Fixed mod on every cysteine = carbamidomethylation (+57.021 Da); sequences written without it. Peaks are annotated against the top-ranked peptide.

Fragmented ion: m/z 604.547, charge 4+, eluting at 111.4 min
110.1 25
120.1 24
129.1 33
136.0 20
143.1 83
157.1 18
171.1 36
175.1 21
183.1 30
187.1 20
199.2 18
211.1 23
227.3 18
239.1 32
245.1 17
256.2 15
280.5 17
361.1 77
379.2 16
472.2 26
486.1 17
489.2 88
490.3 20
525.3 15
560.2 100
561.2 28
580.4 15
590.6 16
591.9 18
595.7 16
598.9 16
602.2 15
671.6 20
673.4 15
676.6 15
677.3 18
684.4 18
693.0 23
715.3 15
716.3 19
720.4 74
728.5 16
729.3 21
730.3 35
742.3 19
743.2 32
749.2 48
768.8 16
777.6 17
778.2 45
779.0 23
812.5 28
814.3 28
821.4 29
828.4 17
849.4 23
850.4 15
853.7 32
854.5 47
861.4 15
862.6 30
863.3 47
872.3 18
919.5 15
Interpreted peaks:
- y1, 175.1
- y3, 361.1
- y4, 489.2
- y5, 560.2
- y6, 673.4
- y8, 861.4
- y20+++, 749.2
- b2, 171.1
- b5, 486.1
- b12++, 676.6
- b13++, 742.3
- b14++, 778.2
- b15++, 821.4
- y4-NH3, 472.2
- b15-H2O++, 812.5
- b17-H2O++, 919.5
- a2, 143.1
- immonium H, 110.1
- y4 13C, 490.3
- y5 13C, 561.2
Sequence: AVEDAVKEMLEHMASTLAQGER
Match confidence: 99%
Calculated mass: 2414.1570 Da | Bonds covered: 11 of 21

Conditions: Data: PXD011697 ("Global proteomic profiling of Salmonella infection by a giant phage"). Sample origin: Salmonella phage SPN3US. Recorded for this sample: material: cells; medium: M9CA medium with glucose. The proteins underwent trypsin digestion. For these measurements the instrument was Orbitrap Fusion Lumos. Expect fragment mass errors of up to 0.5 m/z.